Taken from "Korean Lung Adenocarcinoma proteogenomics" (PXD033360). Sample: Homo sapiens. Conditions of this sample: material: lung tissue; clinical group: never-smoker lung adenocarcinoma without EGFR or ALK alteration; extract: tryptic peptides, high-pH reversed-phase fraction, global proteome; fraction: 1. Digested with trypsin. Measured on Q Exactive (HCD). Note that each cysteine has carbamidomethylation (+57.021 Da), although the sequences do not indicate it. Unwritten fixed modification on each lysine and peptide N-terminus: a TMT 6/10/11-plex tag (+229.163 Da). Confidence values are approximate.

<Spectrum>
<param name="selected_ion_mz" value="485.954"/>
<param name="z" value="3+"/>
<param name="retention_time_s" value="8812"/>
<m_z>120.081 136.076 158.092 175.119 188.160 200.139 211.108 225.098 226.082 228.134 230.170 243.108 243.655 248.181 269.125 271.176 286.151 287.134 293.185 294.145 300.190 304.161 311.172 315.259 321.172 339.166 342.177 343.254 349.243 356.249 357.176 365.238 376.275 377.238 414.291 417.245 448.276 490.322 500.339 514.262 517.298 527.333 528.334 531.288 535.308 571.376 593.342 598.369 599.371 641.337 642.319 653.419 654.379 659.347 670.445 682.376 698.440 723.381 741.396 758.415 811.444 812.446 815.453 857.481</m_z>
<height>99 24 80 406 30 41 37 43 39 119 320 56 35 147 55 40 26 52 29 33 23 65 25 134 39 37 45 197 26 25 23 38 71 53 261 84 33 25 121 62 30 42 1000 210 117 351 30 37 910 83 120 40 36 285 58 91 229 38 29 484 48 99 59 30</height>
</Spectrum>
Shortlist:
1. IANAVVQNLER, 0.99
Modifications: only the fixed ones
Calculated mass: 1454.8408 Da
Matched intensity: 78%
Protein: Serine/threonine-protein phosphatase 6 regulatory subunit 2 (PPP6R2, O75170)
Protein positions: 483-493
Taxon: Homo sapiens
Observed mass: 1454.840 Da
Order taken from the database: none
Fragment ions:
y1 175.119
y2 304.161
y3 417.245
y4 531.288
y5 659.347
y6 758.415
y7 857.481
b1 343.254
b2 414.291
b3 528.334
b4 599.371
b5 698.440
y1-NH3 158.092
y2-H2O 286.151
y2-NH3 287.134
y4-NH3 514.262
y5-H2O 641.337
y5-NH3 642.319
y5-H2O^2 321.172
a1 315.259
a3 500.339
a4 571.376
a5 670.445
int VQ-CO 200.139
int VQ 228.134
int QN 243.108
int NLE-H2O 339.166
int VQN 342.177
int NLE 357.176
tag ion 230.170